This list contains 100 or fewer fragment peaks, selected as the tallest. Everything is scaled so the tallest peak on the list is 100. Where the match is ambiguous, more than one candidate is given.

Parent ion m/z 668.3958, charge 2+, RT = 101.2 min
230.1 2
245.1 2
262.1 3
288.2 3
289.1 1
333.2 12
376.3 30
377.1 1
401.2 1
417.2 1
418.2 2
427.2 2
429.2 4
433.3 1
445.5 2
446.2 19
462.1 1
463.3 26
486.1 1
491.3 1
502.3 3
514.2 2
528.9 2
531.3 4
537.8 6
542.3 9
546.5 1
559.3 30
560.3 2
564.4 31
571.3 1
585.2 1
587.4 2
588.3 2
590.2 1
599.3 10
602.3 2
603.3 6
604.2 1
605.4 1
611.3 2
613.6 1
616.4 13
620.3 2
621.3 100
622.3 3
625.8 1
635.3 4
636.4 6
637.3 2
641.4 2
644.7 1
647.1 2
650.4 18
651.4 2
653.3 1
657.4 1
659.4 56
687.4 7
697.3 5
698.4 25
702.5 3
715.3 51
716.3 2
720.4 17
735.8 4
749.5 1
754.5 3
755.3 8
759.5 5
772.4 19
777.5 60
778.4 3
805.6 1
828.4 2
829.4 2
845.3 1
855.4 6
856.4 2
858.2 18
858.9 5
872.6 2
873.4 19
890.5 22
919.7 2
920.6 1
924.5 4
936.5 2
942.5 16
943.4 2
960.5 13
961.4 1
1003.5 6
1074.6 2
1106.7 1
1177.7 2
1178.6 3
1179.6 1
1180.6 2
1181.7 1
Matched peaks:
ion	m/z
y1 +K[TMT6plex]	376.3
y2 +S	463.3
y3 +T	564.4
y4 +G	621.3
y5 +V	720.4
y6 +G	777.5
y7 +L	890.5
y8 +L	1003.5
y8++	502.3
y9 +A	1074.6
y9++	537.8
b2 +NF	262.1
b3 +A	333.2
b4 +L	446.2
b5 +L	559.3
b6 +G	616.4
b7 +V	715.3
b8 +G	772.4
b9 +T	873.4
b10 +S	960.5
y4-H2O	603.3
y5-H2O	702.5
y6-H2O	759.5
b4-NH3	429.2
b5-NH3	542.3
b6-NH3	599.3
b7-H2O	697.3
b7-NH3	698.4
b8-H2O	754.5
b8-NH3	755.3
b9-H2O	855.4
b10-H2O	942.5
a5	531.3
a7	687.4
parent-H2O++	659.4
y1 iso1	377.1
b5 iso1	560.3
y4-H2O iso1	604.2
y4 iso1	622.3
b7 iso1	716.3
y6 iso1	778.4
b10 iso1	961.4
ID: NFALLGVGTSK[TMT6plex] (99%)
Modifications: a TMT 6/10/11-plex tag on K11 | Calculated mass: 1334.7761 Da | Share of listed intensity explained: 82% | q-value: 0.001 | From protein: Ubiquitin-like modifier-activating enzyme 6 (UBA6, A0AVT1) | Organism: Homo sapiens | Measured neutral mass: 1334.777 Da

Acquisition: The sample was obtained from Homo sapiens. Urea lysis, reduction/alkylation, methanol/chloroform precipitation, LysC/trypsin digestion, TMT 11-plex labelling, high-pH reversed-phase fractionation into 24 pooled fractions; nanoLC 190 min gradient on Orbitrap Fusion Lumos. Sample conditions: run type: fraction series; strain: Jurkat; material: cells; health: T-cell acute lymphoblastic leukemia cell line; time: 4 hours; tmt channels: vehicle (DMSO) x3, ALV1 1 µM, ALV2 1 µM; fraction: 6. Protein digestion was performed with trypsin. The peptide ions were fragmented by CID; the mass spectrometer was Orbitrap Fusion Lumos. Expect fragment mass errors of up to 0.5 m/z.